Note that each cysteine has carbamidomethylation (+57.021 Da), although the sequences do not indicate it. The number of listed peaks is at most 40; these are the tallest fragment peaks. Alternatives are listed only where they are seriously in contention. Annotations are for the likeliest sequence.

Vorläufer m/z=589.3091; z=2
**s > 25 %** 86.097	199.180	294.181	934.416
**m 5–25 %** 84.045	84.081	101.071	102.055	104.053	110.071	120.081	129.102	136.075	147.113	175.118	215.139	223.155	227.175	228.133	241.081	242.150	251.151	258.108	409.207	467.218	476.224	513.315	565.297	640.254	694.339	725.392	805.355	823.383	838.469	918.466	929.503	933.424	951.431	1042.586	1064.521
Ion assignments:
imm(E-18)	84.045
imm(K-17)	84.081
imm(L/I)	86.097
imm(Q)	101.071
imm(E)	102.055
imm(F)	120.081
y(1)-18	129.102
y(1)	147.113
a(2)	199.180
b(2)	227.175
int(LQ)	242.150
int(QE)	258.108
y(2)	294.181
y(3)	409.207
y(8)-18^2	467.218
y(8)^2	476.224
y(5)	565.297
y(6)	694.339
y(7)	823.383
y(8)-18	933.424
y(8)-17	934.416
y(9)	1064.521
Candidates:
#1 LLQEEGVDFK (0.99)
PTMs: none
Formula: C53H84N12O18
Monoisotopic mass: 1176.6027 Da
Error: +0.8 ppm
Intensity explained: 72%
Bond coverage: 8 of 9
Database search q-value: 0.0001
Neutral mass: 1176.604 Da
Residues the ladder does not order: G6-V7

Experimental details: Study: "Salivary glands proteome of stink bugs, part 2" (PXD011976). The sample was taken from Nezara viridula. Recorded for this sample: material: salivary glands; sex and stage: mature female; extract: soluble protein extract, trypsin digest. Proteins were digested with trypsin. Analysis was carried out on Q Exactive Plus.